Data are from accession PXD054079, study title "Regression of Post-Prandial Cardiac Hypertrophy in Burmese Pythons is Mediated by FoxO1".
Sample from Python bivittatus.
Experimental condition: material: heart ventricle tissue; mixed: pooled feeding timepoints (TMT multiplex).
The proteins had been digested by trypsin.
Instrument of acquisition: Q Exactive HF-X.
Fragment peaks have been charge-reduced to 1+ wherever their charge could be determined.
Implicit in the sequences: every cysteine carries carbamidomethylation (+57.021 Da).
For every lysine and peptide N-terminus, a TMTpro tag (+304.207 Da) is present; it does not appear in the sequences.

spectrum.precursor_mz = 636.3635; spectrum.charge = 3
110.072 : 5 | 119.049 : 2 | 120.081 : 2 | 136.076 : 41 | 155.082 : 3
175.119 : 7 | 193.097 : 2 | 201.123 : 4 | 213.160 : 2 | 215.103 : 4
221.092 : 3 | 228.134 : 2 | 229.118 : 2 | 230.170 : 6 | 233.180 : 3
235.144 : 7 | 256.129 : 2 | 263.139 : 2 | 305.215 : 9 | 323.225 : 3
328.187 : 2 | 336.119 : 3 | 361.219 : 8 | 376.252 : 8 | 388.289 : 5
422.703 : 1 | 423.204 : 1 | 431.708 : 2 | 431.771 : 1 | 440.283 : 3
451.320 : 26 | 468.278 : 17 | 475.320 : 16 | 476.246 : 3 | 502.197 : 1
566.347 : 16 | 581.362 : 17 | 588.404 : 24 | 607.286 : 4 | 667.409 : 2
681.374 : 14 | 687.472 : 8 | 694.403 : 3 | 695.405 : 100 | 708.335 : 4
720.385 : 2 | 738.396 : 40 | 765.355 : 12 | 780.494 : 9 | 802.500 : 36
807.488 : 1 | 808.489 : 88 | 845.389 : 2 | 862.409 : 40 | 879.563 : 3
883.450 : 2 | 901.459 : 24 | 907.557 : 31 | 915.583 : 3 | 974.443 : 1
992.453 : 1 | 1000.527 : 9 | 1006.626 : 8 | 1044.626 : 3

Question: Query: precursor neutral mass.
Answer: 1906.069 Da = 3 × (m/z − 1.00728).

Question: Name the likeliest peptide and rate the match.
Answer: YINLVVYGDDK - secure, 99%

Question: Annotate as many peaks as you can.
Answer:
451.32 y1
566.35 y2
681.37 y3
738.40 y4
901.46 y5
1000.53 y6
468.28 b1
581.36 b2
695.41 b3
808.49 b4
907.56 b5
1006.63 b6
720.39 y4-H2O
883.45 y5-H2O
440.28 a1
667.41 a3
780.49 a4
879.56 a5
193.10 internal YG-CO
213.16 internal LV
221.09 internal YG
228.13 internal IN
235.14 internal VY-CO
263.14 internal VY
336.12 internal YGD
136.08 immonium Y
305.22 tag ion

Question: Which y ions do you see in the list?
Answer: y1, y2, y3, y4, y5 and y6.

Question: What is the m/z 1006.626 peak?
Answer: That peak, m/z 1006.626, is b6: the first 6 residues (YINLVV), charge 1+.